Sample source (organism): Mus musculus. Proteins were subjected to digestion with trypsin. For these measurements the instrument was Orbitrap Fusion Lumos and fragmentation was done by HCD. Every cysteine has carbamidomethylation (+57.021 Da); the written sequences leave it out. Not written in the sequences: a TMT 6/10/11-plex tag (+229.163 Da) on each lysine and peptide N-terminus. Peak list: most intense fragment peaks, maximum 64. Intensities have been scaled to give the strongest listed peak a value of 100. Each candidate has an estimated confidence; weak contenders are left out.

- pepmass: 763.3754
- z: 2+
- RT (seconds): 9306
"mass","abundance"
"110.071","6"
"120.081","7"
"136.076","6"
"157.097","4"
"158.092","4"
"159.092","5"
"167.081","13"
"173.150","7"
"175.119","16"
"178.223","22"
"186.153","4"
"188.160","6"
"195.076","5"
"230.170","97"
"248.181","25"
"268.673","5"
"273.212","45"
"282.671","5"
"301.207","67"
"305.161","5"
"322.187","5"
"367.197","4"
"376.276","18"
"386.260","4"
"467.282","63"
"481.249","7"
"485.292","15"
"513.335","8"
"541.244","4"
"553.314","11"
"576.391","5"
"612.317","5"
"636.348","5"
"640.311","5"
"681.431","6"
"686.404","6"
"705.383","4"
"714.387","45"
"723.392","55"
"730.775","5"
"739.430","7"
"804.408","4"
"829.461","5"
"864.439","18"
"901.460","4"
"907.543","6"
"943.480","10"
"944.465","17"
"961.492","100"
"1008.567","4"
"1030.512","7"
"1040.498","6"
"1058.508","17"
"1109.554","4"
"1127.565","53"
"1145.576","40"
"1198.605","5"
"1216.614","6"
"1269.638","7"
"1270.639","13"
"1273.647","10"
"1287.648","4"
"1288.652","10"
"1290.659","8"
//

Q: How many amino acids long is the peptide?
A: Peptide length = 11 residues.

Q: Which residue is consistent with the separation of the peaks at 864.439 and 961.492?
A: The step is 97.053; proline (P) has residue mass 97.053 and matches it.

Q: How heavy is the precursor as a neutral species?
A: In daltons, 1524.736, from (m/z − 1.00728) × 2.

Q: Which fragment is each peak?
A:
y1 +R 175.119
y2 +F 322.187
y5 +SQV 636.348
y7 +PM 864.439
y8 +P 961.492
y8++ 481.249
b1 +A 301.207
y1-NH3 158.092
y2-NH3 305.161
y8-H2O 943.480
y8-NH3 944.465
y9-H3PO4 1030.512
y10-H3PO4 1127.565
b3-H3PO4 467.282
a1 273.212
precursor-H3PO4++ 714.387
int PPMSQ 541.244
int PPMSQV 640.311
Imm-F 120.081
tag ion 230.170

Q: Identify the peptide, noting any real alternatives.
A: APS[+79.9663]PPMSQVFR
Assignment confidence: 99%

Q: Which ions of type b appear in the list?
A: b1.

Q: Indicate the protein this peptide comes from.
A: Eukaryotic translation initiation factor 4E transporter (Eif4enif1, Q9EST3), residues 561 to 571.

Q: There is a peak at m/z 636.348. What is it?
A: The ion y5 accounts for m/z 636.348: the last 5 residues (SQVFR), charge 1+.

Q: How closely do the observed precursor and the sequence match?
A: Error in ppm: 0.0 (calculated m/z 763.3754).